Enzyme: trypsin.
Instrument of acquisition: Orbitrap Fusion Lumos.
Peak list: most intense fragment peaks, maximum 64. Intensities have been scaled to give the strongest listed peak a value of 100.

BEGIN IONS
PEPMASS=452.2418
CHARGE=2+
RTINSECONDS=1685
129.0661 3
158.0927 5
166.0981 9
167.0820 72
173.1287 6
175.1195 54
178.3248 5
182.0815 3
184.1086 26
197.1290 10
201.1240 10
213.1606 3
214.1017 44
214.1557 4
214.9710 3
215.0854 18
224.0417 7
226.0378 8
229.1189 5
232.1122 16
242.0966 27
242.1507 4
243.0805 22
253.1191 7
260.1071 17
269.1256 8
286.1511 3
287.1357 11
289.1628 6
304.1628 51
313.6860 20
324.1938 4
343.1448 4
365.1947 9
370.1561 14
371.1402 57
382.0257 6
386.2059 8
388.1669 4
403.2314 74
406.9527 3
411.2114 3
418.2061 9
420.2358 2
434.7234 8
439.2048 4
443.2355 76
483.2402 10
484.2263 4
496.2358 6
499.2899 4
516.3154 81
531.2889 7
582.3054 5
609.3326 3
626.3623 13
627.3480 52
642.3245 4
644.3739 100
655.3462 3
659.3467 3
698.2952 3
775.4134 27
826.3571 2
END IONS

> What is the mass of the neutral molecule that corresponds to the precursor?
Take the m/z, subtract 1.00728, multiply what remains by 2, and you get 902.469 Da.

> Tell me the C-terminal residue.
Arginine (R).

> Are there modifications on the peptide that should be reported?
No reportable modification.

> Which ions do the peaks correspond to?
y1 = 175.12 | y2 = 304.16 | y3 = 403.23 | y4 = 516.32 | y5 = 644.37 | y6 = 775.41 | b2 = 260.11 | b3 = 388.17 | y1-NH3 = 158.09 | y2-H2O = 286.15 | y2-NH3 = 287.14 | y3-NH3 = 386.21 | y4-NH3 = 499.29 | y5-H2O = 626.36 | y5-NH3 = 627.35 | y5-H2O++ = 313.69 | b2-H2O = 242.10 | b2-NH3 = 243.08 | b3-H2O = 370.16 | b3-NH3 = 371.14 | b4-H2O = 483.24 | b4-NH3 = 484.23 | b5-H2O = 582.31 | a2 = 232.11 | parent-H2O++ = 443.24 | internal-VE-CO = 201.12 | internal-LV = 213.16 | internal-QL-CO = 214.16 | internal-VE = 229.12 | internal-QL = 242.15

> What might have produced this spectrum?
  QMQLVER (prob. 0.99)

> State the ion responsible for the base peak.
The ion y5 accounts for m/z 644.3739: the last 5 residues (QLVER), charge 1+.

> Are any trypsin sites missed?
None were missed.

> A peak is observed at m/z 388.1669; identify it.
m/z 388.1669 is due to b3, that is, the first 3 residues (QMQ), charge 1+.